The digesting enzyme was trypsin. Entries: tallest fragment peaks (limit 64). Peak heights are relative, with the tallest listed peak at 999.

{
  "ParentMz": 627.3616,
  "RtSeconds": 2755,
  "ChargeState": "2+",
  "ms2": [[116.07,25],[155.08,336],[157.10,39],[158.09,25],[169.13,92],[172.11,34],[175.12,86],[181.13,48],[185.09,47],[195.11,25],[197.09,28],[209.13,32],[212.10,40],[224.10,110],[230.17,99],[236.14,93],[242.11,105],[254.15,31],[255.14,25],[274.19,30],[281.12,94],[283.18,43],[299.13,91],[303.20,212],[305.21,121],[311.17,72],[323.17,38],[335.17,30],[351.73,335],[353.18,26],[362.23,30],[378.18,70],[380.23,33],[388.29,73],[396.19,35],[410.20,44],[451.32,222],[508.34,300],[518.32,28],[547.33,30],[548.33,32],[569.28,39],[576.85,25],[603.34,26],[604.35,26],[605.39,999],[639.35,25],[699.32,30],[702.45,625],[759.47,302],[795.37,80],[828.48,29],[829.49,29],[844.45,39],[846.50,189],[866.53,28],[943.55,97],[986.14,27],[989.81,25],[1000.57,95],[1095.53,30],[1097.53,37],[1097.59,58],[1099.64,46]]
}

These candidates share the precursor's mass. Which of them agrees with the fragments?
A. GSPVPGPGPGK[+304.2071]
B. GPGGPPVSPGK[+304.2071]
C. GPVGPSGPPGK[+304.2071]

(C)

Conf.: 99%
Fragment ions:
* 605.39 = y3
* 702.45 = y4
* 155.08 = b2
* 759.47 = y5
* 508.34 = y2
* 451.32 = y1
* 846.50 = y6
* 305.21 = tag ion
* 224.10 = int(GPS-H2O)
* 242.11 = int(GPS)
* 943.55 = y7
* 1000.57 = y8
* 236.14 = b3-H2O
* 299.13 = int(GPSG)
* 311.17 = b4
* 185.09 = int(PS)
* 1099.64 = y9
* 283.18 = a4
* 157.10 = int(VG)
* 254.15 = b3
* 829.49 = y6-H2O M+1
* 828.48 = y6-H2O
* 195.11 = int(PP)